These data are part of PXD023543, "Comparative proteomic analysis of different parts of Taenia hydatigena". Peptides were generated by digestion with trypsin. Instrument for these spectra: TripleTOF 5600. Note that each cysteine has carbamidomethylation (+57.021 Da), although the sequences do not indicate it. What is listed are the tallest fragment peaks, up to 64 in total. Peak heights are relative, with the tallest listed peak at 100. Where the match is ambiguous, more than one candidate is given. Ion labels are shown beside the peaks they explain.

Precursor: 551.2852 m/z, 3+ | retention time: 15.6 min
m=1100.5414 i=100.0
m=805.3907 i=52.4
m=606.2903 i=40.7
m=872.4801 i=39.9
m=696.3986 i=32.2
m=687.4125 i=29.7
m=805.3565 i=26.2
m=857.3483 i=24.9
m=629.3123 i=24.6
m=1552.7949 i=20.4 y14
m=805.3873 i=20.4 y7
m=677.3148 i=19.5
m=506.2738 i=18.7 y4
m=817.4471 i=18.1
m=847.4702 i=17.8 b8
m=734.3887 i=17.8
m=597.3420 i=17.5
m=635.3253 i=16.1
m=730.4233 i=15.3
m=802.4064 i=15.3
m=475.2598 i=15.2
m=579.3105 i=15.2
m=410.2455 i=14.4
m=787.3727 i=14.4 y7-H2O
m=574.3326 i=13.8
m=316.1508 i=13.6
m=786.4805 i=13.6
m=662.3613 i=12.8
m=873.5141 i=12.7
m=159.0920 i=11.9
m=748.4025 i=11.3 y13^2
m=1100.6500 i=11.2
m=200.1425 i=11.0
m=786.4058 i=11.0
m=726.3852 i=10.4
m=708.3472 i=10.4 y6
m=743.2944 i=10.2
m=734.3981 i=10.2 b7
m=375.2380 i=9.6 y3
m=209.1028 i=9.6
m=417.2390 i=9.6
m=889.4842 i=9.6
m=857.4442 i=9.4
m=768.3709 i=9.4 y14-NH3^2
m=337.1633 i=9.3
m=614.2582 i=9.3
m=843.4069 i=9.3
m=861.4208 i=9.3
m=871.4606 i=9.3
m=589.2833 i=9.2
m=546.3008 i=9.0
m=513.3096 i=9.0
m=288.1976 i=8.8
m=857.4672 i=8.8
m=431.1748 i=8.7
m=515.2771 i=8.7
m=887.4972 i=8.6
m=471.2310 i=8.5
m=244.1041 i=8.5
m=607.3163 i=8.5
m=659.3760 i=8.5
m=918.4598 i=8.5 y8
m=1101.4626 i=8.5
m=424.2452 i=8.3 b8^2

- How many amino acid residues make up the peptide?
  Residues: 15.

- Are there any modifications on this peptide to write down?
  No modification to report.

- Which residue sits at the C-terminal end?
  R (arginine).

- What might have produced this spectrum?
  VGLQAHQIPSDMVTR
Assignment confidence: fairly high, 90%